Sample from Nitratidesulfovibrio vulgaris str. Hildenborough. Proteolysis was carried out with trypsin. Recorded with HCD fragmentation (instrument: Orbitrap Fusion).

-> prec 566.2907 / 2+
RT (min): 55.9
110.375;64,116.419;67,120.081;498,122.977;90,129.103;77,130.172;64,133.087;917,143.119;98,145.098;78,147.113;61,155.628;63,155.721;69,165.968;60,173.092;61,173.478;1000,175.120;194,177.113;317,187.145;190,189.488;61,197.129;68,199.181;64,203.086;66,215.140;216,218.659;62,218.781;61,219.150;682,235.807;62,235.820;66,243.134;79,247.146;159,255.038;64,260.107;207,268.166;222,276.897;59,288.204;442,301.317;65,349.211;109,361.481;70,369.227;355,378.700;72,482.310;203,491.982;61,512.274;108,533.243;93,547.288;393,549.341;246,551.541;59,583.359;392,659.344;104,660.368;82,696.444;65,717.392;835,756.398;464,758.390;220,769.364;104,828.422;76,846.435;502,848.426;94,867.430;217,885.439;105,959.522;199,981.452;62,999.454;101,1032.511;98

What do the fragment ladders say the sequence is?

Taking the precursor at m/z 566.2907 with its charge of 2+, we get a neutral mass of 1130.567 Da.

y ladder, read from the C-terminal end, beginning with water plus a proton (19.018):
y1 147.113: +128.095 = K
y3 349.211: +202.098 = possibly T + T
y4 512.274: +163.063 = Y
y5 659.344: +147.070 = F
y6 756.398: +97.054 = P
y7 885.439: +129.041 = E
y8 1032.511: +147.072 = F
Intact peptide (MH+) less the final y ion: 99.06 = V

These singly charged ions give only part of the sequence: VFEPFY(202.098 Da)K.

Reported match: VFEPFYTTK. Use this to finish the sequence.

- TT: calculated 202.095, observed 202.098
Total: 1130.565 Da calculated, 1130.567 Da from the precursor.

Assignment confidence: firm, 99%
Identified fragments: 147.113: y1; 349.211: y3; 512.274: y4; 659.344: y5; 756.398: y6; 378.700: y6(2+); 885.439: y7; 1032.511: y8; 247.146: b2; 129.103: y1-H2O; 867.430: y7-H2O; 219.150: a2; 120.081: imm F
Likely interfering peptide: ATLEGLGSDLR/2 at m/z 566.30, with 173.092: b2; 175.120: y1; 288.204: y2; 547.288: y5; 660.368: y6; 717.392: y7; 846.435: y8; 959.522: y9